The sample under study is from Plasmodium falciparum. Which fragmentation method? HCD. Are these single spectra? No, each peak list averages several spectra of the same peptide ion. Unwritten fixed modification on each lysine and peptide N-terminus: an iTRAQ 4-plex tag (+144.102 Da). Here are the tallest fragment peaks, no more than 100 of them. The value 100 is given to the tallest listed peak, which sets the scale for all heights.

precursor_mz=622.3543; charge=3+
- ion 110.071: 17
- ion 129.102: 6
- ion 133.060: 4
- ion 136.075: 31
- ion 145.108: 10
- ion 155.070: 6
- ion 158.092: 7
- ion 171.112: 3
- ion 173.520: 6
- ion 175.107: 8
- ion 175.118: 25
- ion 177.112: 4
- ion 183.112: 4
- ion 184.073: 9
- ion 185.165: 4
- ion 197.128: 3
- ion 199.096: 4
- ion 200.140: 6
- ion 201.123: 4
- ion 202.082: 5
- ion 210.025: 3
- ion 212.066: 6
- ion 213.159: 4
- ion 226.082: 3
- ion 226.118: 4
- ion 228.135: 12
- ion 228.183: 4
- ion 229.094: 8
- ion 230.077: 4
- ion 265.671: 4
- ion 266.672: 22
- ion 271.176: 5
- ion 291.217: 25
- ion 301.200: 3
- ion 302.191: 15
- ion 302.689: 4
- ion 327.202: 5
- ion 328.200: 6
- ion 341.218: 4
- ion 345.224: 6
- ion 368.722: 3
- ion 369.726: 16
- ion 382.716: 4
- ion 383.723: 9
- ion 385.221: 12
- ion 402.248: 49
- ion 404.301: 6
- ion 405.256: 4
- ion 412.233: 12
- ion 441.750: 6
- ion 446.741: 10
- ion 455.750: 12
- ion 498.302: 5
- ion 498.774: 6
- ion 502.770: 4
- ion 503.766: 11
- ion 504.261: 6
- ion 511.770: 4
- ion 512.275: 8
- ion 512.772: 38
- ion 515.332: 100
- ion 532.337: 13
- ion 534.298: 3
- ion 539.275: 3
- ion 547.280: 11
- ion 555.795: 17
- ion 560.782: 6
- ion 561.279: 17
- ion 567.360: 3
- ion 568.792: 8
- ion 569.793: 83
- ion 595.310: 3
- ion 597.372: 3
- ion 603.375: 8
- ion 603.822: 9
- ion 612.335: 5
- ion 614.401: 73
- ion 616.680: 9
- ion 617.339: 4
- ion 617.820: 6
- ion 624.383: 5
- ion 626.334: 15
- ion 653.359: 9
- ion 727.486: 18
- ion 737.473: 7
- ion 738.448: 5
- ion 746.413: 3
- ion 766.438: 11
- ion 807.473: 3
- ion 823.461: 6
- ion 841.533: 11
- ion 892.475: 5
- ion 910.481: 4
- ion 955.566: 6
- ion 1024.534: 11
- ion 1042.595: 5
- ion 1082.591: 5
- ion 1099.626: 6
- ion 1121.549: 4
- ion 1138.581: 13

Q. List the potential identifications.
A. KDAYGSNNLVLGGLR - very strong, 99%

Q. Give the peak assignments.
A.
* 136.075 = immonium Y
* 145.108 = whole tag
* 158.092 = y1-NH3
* 171.112 = internal-LG
* 175.118 = y1
* 184.073 = internal-SN-H2O
* 185.165 = internal-LV-CO
* 200.140 = internal-NL-CO
* 202.082 = internal-SN
* 213.159 = internal-LV
* 228.135 = internal-NL
* 229.094 = internal-NN
* 266.672 = b2++
* 271.176 = y2-NH3
* 302.191 = b3++
* 302.689 = b3++ isotope
* 327.202 = internal-NLV
* 328.200 = y3-NH3
* 341.218 = internal-LGGL
* 345.224 = y3
* 383.723 = b4++
* 385.221 = y4-NH3
* 402.248 = y4
* 412.233 = b5++
* 446.741 = b6-H2O++
* 455.750 = b6++
* 498.302 = y5-NH3
* 503.766 = b7-H2O++
* 504.261 = b7-NH3++
* 512.772 = b7++
* 515.332 = y5
* 532.337 = b2
* 560.782 = b8-H2O++
* 561.279 = b8-NH3++
* 569.793 = b8++
* 597.372 = y6-NH3
* 603.375 = b3
* 614.401 = y6
* 616.680 = precursor-NH3+++
* 617.820 = b9-NH3++
* 626.334 = b9++
* 727.486 = y7
* 738.448 = a4
* 766.438 = b4
* 823.461 = b5
* 841.533 = y8
* 892.475 = b6-H2O
* 955.566 = y9
* 1024.534 = b7
* 1042.595 = y10
* 1082.591 = y11-NH3
* 1099.626 = y11
* 1121.549 = b8-NH3
* 1138.581 = b8